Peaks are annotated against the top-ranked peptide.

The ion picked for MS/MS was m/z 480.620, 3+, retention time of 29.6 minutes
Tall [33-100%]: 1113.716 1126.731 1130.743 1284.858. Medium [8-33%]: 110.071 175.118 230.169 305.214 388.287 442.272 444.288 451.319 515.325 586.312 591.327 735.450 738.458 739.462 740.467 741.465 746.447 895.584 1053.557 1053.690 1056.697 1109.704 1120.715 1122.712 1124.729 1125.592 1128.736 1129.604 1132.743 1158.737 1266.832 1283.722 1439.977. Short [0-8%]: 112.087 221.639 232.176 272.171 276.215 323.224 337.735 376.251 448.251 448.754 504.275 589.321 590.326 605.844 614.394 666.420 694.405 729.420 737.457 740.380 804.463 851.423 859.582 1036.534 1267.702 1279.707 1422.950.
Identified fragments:
* 112.087 = imm(R-17)
* 305.214 = intact tag
* 451.319 = y1
* 515.325 = b2-17
* 614.394 = b3-17
* 694.405 = y3
* 729.420 = b4-17
* 746.447 = b4
Proposed sequence: [TMTpro]-RAVDNEK[TMTpro]
Match confidence: 0.80
Could also be: nothing close
Measured neutral mass: 1438.838 Da

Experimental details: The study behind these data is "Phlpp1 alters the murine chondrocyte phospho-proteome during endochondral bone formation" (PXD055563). Species sampled: Mus musculus. Experimental condition: material: chondrocytes; extract: total protein (unenriched); fraction: 12. Proteolytic enzyme: trypsin. The measurements were made on Orbitrap Fusion Lumos.